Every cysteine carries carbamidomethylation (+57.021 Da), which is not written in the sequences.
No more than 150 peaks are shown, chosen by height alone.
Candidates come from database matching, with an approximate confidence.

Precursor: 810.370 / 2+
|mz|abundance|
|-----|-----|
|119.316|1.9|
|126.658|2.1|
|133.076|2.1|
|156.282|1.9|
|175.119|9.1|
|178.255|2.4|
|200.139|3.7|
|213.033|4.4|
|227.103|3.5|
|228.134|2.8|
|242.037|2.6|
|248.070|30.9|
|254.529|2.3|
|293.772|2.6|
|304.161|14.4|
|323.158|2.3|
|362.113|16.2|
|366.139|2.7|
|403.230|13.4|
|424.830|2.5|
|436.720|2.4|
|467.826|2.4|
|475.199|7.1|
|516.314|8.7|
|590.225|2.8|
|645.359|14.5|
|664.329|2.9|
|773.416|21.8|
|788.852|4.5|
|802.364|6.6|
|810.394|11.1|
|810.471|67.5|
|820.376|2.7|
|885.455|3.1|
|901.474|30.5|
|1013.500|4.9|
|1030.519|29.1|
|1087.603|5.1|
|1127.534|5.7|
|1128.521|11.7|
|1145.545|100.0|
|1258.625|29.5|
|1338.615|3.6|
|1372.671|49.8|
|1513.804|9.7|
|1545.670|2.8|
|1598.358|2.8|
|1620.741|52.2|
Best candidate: SCNLDEQQELVER
How sure: almost certain, 99%
Modified residues: only the fixed ones; Share of listed intensity explained: 65%; Bonds covered: 11 of 12; Order not fixed by the main ion series: S1-C2
Fragment matches:
175.119	y1
304.161	y2
403.230	y3
516.314	y4
645.359	y5
773.416	y6
901.474	y7
1030.519	y8
1145.545	y9
1258.625	y10
1372.671	y11
248.070	b2
362.113	b3
475.199	b4
590.225	b5
1127.534	y9-H2O
1128.521	y9-NH3
200.139	int(NL-CO)
228.134	int(NL)

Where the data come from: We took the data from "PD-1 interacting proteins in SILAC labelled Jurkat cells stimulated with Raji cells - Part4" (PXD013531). Organism(s): Homo sapiens. Conditions of this sample: strain: Jurkat T cells with heavy-labelled Raji B cells; material: PD-1-OST affinity-purified complexes from cell lysate; extract: Strep-Tactin affinity purification. Proteins were cut into peptides with trypsin. Data were collected on Orbitrap Fusion Lumos. Processing: isotope clusters collapsed and converted to charge 1; other peaks left as measured.